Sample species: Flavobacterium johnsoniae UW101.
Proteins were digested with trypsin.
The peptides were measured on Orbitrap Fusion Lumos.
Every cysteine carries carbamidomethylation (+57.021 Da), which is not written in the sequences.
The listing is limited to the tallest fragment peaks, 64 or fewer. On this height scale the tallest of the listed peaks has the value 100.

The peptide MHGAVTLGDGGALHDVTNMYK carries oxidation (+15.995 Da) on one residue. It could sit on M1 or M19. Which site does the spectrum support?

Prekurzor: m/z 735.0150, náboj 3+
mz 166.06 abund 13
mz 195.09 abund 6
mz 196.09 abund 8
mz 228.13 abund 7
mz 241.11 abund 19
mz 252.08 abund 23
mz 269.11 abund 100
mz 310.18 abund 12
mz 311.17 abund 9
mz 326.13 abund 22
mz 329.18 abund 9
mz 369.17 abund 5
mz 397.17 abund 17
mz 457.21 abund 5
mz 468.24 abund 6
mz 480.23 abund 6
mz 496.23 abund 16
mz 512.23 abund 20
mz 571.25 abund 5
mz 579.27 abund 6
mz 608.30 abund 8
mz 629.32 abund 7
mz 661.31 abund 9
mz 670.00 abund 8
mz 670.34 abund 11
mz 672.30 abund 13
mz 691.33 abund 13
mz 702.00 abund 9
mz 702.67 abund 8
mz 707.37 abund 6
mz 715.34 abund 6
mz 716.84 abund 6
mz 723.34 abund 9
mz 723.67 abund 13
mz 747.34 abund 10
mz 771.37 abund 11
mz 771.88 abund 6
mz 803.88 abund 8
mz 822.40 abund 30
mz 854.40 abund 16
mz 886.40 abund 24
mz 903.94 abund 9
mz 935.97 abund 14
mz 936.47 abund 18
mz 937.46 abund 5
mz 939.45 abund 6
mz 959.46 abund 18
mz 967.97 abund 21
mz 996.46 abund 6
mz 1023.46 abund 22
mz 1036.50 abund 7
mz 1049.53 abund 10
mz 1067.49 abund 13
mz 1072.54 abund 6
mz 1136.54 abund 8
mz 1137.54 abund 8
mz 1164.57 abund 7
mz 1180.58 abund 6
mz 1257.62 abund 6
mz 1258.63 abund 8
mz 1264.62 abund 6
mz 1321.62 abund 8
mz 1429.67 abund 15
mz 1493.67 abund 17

There is a fit between b2 at 269.11, y7 at 886.40 and y8 at 1023.46 and M19, and none between b2 at 269.11, y7 at 886.40 and y8 at 1023.46 and M1. Site: M19. Peptide: MHGAVTLGDGGALHDVTNM[+15.9949]YK.

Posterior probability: 99%
Peak assignments: {"310.18": "y2 +YK", "457.21": "y3 +M[+15.9949]", "571.25": "y4 +N", "672.30": "y5 +T", "771.37": "y6 +V", "886.40": "y7 +D", "1023.46": "y8 +H", "512.23": "y8++", "1136.54": "y9 +L", "1321.62": "y12 +GGA", "661.31": "y12++", "1493.67": "y14 +GD", "747.34": "y14++", "803.88": "y15++ +L", "854.40": "y16++ +T", "903.94": "y17++ +V", "967.97": "y19++ +GA", "1036.50": "y20++ +H", "691.33": "y20+++", "269.11": "b2 +MH", "326.13": "b3 +G", "397.17": "b4 +A", "496.23": "b5 +V", "996.46": "b11", "1067.49": "b12 +A", "1180.58": "b13 +L", "716.84": "b15++ +HD", "608.30": "y5-CH4SO", "707.37": "y6-CH4SO", "822.40": "y7-CH4SO", "480.23": "y8-CH4SO++", "1072.54": "y9-CH4SO", "1257.62": "y12-CH4SO", "629.32": "y12-CH4SO++", "1429.67": "y14-CH4SO", "715.34": "y14-CH4SO++", "771.88": "y15-CH4SO++", "935.97": "y19-CH4SO++", "959.46": "y19-NH3++", "579.27": "b6-H2O", "241.11": "a2", "369.17": "a4", "468.24": "a5", "195.09": "int(HG)", "228.13": "int(GAV)", "329.18": "int(GAVT)", "936.47": "y19-CH4SO++ 13C", "1137.54": "y9 13C", "1258.63": "y12-CH4SO 13C"}